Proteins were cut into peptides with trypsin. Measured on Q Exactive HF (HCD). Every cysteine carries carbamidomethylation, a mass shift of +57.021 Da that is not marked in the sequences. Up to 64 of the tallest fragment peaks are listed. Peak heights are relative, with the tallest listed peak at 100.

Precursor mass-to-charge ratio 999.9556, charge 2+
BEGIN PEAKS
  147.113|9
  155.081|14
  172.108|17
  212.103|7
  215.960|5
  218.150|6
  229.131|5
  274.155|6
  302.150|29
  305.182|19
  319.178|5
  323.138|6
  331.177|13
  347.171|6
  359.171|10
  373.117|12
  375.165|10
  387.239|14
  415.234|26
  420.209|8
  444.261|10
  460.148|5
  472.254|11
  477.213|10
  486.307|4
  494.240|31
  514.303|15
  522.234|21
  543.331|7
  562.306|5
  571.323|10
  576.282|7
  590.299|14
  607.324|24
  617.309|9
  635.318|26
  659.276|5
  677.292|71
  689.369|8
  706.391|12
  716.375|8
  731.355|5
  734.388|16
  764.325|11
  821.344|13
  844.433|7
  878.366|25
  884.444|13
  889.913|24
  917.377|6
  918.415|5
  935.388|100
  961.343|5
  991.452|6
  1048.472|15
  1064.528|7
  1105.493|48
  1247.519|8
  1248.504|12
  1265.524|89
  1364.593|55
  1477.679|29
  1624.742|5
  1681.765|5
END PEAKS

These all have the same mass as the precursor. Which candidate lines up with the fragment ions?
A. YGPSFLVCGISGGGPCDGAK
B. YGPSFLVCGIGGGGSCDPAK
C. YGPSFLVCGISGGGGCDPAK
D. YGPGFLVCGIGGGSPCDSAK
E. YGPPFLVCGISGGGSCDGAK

Option D.

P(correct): 0.99
Assignments: 147.113 [y1+], 218.150 [y2+], 305.182 [y3+], 420.209 [y4+], 677.292 [y6+], 764.325 [y7+], 821.344 [y8+], 878.366 [y9+], 935.388 [y10+], 1048.472 [y11+], 1105.493 [y12+], 1265.524 [y13+], 1364.593 [y14+], 1477.679 [y15+], 1624.742 [y16+], 1681.765 [y17+], 889.913 [y18++], 918.415 [y19++], 375.165 [b4+], 522.234 [b5+], 635.318 [b6+], 734.388 [b7+], 1064.528 [b10+], 659.276 [y6-H2O+], 917.377 [y10-H2O+], 1247.519 [y13-H2O+], 1248.504 [y13-NH3+], 617.309 [b6-H2O+], 716.375 [b7-H2O+], 347.171 [a4+], 494.240 [a5+], 607.324 [a6+], 706.391 [a7+], 155.081 [int(GP)], 212.103 [int(GPG)], 302.150 [int(PGF)], 359.171 [int(GPGF)], 373.117 [int(PCD)], 415.234 [int(PGFL)], 460.148 [int(SPCD)], 514.303 [int(PGFLV)]